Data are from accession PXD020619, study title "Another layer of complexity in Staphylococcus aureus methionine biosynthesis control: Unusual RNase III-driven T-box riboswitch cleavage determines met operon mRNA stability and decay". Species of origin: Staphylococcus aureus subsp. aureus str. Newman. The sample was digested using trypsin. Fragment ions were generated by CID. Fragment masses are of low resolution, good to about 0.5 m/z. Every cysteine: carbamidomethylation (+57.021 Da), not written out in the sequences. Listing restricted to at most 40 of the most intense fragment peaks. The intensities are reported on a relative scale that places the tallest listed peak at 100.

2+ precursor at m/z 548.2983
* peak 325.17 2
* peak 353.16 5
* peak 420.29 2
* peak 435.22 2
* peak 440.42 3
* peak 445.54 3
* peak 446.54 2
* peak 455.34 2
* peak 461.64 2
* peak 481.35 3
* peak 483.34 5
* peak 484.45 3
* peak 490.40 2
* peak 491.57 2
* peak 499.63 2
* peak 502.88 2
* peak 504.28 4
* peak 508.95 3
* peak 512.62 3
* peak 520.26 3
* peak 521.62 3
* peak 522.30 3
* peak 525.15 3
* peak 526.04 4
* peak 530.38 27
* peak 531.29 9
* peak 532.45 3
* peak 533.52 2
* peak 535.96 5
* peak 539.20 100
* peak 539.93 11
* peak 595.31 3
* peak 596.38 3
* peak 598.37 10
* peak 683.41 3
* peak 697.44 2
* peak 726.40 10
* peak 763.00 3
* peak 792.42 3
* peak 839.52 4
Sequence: QQIQDTLNK(+8.01)
Confidence in the match: very high, 99%
Other possibilities: none close
Mods: a heavy SILAC label on K9
Elemental formula: C39[13C]6H78N12[15N]2O17
Matched intensity: 54%
Cleavages seen: 4 of 8
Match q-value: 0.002
Source protein: Homoserine dehydrogenase (metL, A0A0H3K8E1)
Location: 27-35
Species: Staphylococcus aureus
Measured neutral mass: 1094.582 Da
Labelled peaks:
b(3)-NH3+ 353.16
b(4)-NH3+ 481.35
y(4)+ 483.34
p-H2O++ 539.20
b(5)-H2O+ 595.31
b(5)-NH3+ 596.38
y(5)+ 598.37
b(6)-NH3+ 697.44
y(6)+ 726.40
y(7)+ 839.52